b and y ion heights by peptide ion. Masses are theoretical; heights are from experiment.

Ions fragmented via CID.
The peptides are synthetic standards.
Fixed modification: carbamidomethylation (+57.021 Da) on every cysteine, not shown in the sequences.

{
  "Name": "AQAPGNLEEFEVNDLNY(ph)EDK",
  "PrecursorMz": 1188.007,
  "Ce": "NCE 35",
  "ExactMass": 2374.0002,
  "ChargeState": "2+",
  "peaks": [[391.182, 10, "y3"], [539.257, 10, "b6"], [634.212, 60, "y4"], [652.341, 20, "b7"], [659.764, 20, "y10 2+"], [748.255, 60, "y5"], [781.384, 20, "b8"], [861.339, 80, "y6"], [862.340, 20, "y13 2+"], [910.427, 30, "b9"], [975.904, 40, "y15 2+"], [976.366, 80, "y7"], [1004.415, 40, "y16 2+"], [1052.941, 1000, "y17 2+"], [1057.495, 60, "b10"], [1088.460, 500, "y18 2+"], [1090.409, 290, "y8"], [1152.489, 40, "y19 2+"], [1285.606, 100, "b12"], [1318.520, 90, "y10"], [1399.649, 20, "b13"], [1465.588, 130, "y11"], [1514.676, 40, "b14"], [1594.631, 70, "y12"], [1627.760, 20, "b15"], [1723.673, 80, "y13"], [1741.803, 20, "b16"], [1836.758, 40, "y14"], [1950.800, 10, "y15"], [1984.832, 20, "b17"]]
}

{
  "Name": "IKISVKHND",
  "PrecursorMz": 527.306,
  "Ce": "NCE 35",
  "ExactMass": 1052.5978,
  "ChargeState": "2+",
  "peaks": [[242.186, 170, "b2"], [248.088, 60, "y2"], [271.189, 10, "b5 2+"], [355.270, 140, "b3"], [385.147, 260, "y3"], [403.766, 20, "b7 2+"], [406.717, 50, "y7 2+"], [442.302, 30, "b4"], [460.787, 190, "b8 2+"], [470.764, 400, "y8 2+"], [513.242, 120, "y4"], [541.371, 80, "b5"], [612.310, 100, "y5"], [669.466, 120, "b6"], [699.342, 470, "y6"], [806.525, 50, "b7"], [812.426, 1000, "y7"]]
}

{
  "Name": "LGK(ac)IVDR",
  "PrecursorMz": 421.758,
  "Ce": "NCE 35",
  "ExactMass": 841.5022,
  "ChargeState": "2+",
  "peaks": [[171.113, 60, "b2"], [175.119, 110, "y1"], [227.655, 30, "b4 2+"], [290.146, 250, "y2"], [336.706, 660, "y5 2+"], [341.218, 970, "b3"], [365.216, 100, "y6 2+"], [389.214, 590, "y3"], [454.302, 220, "b4"], [502.298, 1000, "y4"], [553.371, 100, "b5"], [668.398, 70, "b6"], [672.404, 230, "y5"], [729.425, 300, "y6"]]
}

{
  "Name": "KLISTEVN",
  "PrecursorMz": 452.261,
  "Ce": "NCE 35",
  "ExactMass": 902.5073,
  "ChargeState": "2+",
  "peaks": [[133.061, 222, "y1"], [355.270, 556, "b3"], [386.234, 222, "b7 2+"], [442.302, 333, "b4"], [549.251, 444, "y5"], [672.393, 222, "b6"], [771.461, 1000, "b7"]]
}

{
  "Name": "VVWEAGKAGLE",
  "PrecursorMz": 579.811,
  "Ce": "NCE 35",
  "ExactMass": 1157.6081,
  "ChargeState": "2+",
  "peaks": [[199.144, 50, "b2"], [261.145, 30, "y2"], [318.166, 20, "y3"], [385.223, 60, "b3"], [389.203, 80, "y4"], [449.743, 20, "b9 2+"], [480.743, 1000, "y9 2+"], [506.285, 60, "b10 2+"], [514.266, 170, "b4"], [517.298, 60, "y5"], [530.277, 30, "y10 2+"], [574.320, 80, "y6"], [585.303, 40, "b5"], [642.325, 60, "b6"], [645.357, 420, "y7"], [770.420, 80, "b7"], [774.399, 180, "y8"], [841.457, 50, "b8"], [898.478, 60, "b9"], [960.479, 330, "y9"], [1011.562, 180, "b10"]]
}

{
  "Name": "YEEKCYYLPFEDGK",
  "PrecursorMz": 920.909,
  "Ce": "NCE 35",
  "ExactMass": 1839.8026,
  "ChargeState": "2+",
  "peaks": [[293.113, 30, "b2"], [319.161, 40, "y3"], [422.156, 40, "b3"], [448.204, 40, "y4"], [550.251, 40, "b4"], [595.272, 40, "y5"], [692.325, 1000, "y6"], [710.281, 220, "b5"], [774.856, 280, "y12 2+"], [805.409, 310, "y7"], [839.377, 80, "y13 2+"], [873.345, 100, "b6"], [968.472, 220, "y8"], [1036.408, 150, "b7"], [1131.536, 280, "y9"], [1149.492, 530, "b8"], [1246.545, 20, "b9"], [1291.566, 320, "y10"], [1393.613, 30, "b10"], [1419.661, 40, "y11"], [1522.656, 50, "b11"], [1548.704, 20, "y12"], [1637.683, 100, "b12"]]
}

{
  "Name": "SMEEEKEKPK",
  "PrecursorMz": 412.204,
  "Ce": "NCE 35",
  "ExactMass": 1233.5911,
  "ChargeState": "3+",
  "peaks": [[219.080, 70, "b2"], [315.203, 20, "y5 2+"], [379.724, 40, "y6 2+"], [444.245, 20, "y7 2+"], [508.767, 1000, "y8 2+"], [574.287, 180, "y9 2+"]]
}

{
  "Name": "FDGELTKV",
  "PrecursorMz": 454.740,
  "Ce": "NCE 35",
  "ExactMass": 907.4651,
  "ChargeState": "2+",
  "peaks": [[230.660, 60, "y4 2+"], [246.181, 160, "y2"], [263.103, 450, "b2"], [320.124, 50, "b3"], [347.229, 200, "y3"], [381.206, 10, "y7 2+"], [396.200, 100, "b7 2+"], [460.313, 200, "y4"], [562.251, 80, "b5"], [589.356, 50, "y5"], [646.377, 1000, "y6"], [663.298, 140, "b6"], [761.404, 170, "y7"], [791.393, 260, "b7"]]
}

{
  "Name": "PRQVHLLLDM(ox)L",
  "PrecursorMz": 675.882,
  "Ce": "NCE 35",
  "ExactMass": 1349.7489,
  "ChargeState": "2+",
  "peaks": [[279.137, 70, "y2"], [366.219, 20, "b6 2+"], [382.220, 10, "b3"], [394.164, 60, "y3"], [422.761, 100, "b7 2+"], [479.303, 60, "b8 2+"], [481.288, 60, "b4"], [485.276, 30, "y8 2+"], [507.248, 60, "y4"], [536.817, 170, "b9 2+"], [610.334, 1000, "b10 2+"], [618.347, 150, "b5"], [620.332, 60, "y5"], [627.355, 50, "y10 2+"], [731.431, 140, "b6"], [733.416, 30, "y6"], [844.515, 150, "b7"], [870.475, 70, "y7"], [957.599, 120, "b8"], [969.544, 20, "y8"], [1072.626, 100, "b9"], [1219.662, 30, "b10"]]
}

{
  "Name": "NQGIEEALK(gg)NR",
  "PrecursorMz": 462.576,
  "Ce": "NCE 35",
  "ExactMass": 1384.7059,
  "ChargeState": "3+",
  "peaks": [[175.119, 20, "y1"], [243.109, 240, "b2"], [266.154, 110, "y3 2+"], [289.162, 210, "y2"], [300.130, 40, "b3"], [322.696, 120, "y4 2+"], [358.214, 100, "y5 2+"], [413.214, 110, "b4"], [422.735, 60, "y6 2+"], [487.257, 140, "y7 2+"], [531.300, 320, "y3"], [542.257, 30, "b5"], [543.799, 80, "y8 2+"], [549.283, 20, "b9 2+"], [572.309, 1000, "y9 2+"], [636.339, 70, "y10 2+"], [644.384, 110, "y4"], [671.299, 60, "b6"], [715.421, 40, "y5"], [742.337, 90, "b7"], [844.464, 20, "y6"], [855.421, 40, "b8"]]
}

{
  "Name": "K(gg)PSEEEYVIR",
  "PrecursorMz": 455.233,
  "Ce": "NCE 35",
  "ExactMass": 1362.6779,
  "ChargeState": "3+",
  "peaks": [[144.605, 20, "y2 2+"], [170.603, 220, "b2 2+"], [175.119, 140, "y1"], [194.139, 20, "y3 2+"], [214.119, 10, "b3 2+"], [275.671, 400, "y4 2+"], [278.640, 40, "b4 2+"], [288.203, 660, "y2"], [340.198, 170, "b2"], [343.161, 250, "b5 2+"], [387.271, 970, "y3"], [407.682, 1000, "b6 2+"], [427.230, 90, "b3"], [489.214, 830, "b7 2+"], [512.751, 30, "y8 2+"], [538.748, 530, "b8 2+"], [550.335, 980, "y4"], [556.273, 160, "b4"], [561.277, 40, "y9 2+"], [595.290, 80, "b9 2+"], [679.377, 190, "y5"], [685.315, 200, "b5"], [808.420, 20, "y6"], [814.358, 260, "b6"], [977.421, 50, "b7"]]
}

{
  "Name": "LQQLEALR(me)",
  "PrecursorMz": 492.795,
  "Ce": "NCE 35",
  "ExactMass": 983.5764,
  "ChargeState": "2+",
  "peaks": [[189.135, 50, "y1"], [242.150, 340, "b2"], [302.219, 50, "y2"], [370.208, 130, "b3"], [372.224, 30, "y6 2+"], [373.256, 100, "y3"], [436.253, 80, "y7 2+"], [483.293, 80, "b4"], [502.298, 170, "y4"], [612.335, 50, "b5"], [615.382, 260, "y5"], [683.372, 30, "b6"], [743.441, 1000, "y6"], [796.456, 50, "b7"]]
}